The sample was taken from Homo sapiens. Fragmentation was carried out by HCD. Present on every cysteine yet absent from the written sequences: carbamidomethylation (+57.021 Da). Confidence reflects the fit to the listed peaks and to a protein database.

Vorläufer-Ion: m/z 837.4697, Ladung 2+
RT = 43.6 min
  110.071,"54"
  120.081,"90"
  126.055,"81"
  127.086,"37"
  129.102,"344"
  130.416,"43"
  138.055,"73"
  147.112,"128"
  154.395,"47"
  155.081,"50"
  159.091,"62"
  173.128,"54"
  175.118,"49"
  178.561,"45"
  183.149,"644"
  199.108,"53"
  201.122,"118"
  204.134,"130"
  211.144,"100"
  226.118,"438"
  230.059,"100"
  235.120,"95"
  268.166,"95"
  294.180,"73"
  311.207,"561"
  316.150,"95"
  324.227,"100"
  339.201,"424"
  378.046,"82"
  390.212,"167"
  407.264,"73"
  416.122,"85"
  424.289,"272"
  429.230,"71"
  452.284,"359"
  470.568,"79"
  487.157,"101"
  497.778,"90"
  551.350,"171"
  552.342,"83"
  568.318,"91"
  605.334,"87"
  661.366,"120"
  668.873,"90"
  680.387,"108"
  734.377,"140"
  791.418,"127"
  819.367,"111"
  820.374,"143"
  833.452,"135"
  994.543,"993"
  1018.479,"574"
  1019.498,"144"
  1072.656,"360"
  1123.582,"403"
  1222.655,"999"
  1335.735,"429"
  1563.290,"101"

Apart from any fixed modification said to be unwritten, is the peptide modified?
No, nothing to report.

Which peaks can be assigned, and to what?
147.112 = y1 +K; 204.134 = y2 +G; 390.212 = y3 +W; 661.366 = y6 +TAV; 994.543 = y9 +PHV; 497.778 = y9^2; 1123.582 = y10 +E; 1222.655 = y11 +V; 1335.735 = y12 +I; 226.118 = b3 +AGP; 339.201 = b4 +I; 452.284 = b5 +I; 551.350 = b6 +V; 680.387 = b7 +E; 129.102 = y1-18; 311.207 = a4; 424.289 = a5; 127.086 = int GP-28; 155.081 = int GP; 173.128 = int VT-28; 183.149 = int PI-28; 201.122 = int VT; 211.144 = int PI; 235.120 = int PH; 268.166 = int GPI; 324.227 = int PII; 605.334 = int PHVTAV; 110.071 = imm H; 159.091 = imm W

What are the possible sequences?
#1 AGPIIVEPHVTAVWGK	0.99